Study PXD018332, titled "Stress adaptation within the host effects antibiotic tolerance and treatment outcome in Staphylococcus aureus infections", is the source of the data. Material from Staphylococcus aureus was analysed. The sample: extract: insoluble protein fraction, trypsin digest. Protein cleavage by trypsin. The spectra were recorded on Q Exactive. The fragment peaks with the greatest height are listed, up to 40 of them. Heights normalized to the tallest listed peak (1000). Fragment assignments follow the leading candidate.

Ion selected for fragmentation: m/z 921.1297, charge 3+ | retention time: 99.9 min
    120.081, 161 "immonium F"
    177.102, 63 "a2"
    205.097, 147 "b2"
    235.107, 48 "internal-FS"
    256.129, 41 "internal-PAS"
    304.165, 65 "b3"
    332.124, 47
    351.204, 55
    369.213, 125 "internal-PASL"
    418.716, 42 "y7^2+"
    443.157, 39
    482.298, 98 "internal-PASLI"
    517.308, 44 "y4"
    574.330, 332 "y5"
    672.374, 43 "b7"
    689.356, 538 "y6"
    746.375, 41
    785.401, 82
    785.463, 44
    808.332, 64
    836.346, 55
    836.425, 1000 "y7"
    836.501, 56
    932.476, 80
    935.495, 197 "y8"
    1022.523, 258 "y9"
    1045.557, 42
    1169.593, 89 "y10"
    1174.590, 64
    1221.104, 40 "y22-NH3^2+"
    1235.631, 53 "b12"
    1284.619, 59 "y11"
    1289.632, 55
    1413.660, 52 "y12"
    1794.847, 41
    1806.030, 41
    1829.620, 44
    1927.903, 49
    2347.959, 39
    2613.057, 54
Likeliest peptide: GFVPASLISTDFIEDFSVFDGQTIR 99%
Calculated mass: 2760.3647 Da | Share of listed intensity explained: 78% | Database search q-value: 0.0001 | Source protein: Small ribosomal subunit protein bS1 (rpsA, Q99U14) | Protein positions: 131-155 | Taxon: Staphylococcus aureus | Observed mass: 2760.367 Da